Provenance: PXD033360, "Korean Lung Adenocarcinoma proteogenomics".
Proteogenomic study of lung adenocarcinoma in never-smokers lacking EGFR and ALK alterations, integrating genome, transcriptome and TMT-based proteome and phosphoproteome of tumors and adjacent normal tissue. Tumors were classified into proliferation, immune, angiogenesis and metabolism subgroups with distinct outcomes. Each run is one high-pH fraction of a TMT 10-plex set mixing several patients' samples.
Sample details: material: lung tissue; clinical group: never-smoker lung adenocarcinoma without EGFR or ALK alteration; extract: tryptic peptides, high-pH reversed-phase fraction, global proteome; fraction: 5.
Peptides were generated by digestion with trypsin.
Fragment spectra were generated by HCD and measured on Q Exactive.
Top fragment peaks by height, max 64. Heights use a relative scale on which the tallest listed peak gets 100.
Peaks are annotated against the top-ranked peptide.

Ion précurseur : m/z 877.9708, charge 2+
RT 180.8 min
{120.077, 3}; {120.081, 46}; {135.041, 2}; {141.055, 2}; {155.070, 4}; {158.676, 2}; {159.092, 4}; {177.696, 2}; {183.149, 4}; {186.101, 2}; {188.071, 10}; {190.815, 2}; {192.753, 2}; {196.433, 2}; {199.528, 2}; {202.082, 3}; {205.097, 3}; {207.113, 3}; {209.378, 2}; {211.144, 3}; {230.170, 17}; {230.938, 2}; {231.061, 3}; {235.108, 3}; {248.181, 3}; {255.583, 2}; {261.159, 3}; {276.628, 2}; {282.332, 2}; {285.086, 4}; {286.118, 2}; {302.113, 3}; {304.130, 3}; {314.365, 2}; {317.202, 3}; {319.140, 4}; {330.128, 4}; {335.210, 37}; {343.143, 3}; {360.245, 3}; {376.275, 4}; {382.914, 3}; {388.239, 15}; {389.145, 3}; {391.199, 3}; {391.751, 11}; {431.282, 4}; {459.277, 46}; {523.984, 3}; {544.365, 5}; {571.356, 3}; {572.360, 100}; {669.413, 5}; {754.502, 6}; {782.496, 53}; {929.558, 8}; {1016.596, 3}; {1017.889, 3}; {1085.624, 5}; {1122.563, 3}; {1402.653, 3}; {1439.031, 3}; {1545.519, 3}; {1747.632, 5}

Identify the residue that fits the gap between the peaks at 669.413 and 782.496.
Difference 113.083, in line with leucine or isoleucine (L/I) (residue mass 113.084).

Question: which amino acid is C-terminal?
Tryptophan, W.

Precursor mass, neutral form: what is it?
1753.927 Da, the result of (m/z minus 1.00728) times 2.

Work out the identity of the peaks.
y1 205.097, y2 319.140, b1 317.202, b2 388.239, b3 459.277, b4 572.360, b5 669.413, b6 782.496, b7 929.558, b8 1016.596, y2-NH3 302.113, y3-NH3 389.145, b9-H2O 1085.624, a2 360.245, a3 431.282, a4 544.365, a6 754.502, internal-LP-CO 183.149, internal-SN 202.082, internal-FS-CO 207.113, internal-LP 211.144, internal-FS 235.108, internal-IF 261.159, immonium F 120.081, immonium W 159.092, intact tag 230.170

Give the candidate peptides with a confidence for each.
(+229.16)-SAALPIFSSFVSNW (0.99)

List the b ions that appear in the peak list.
b1, b2, b3, b4, b5, b6, b7 and b8.

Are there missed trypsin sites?
None present.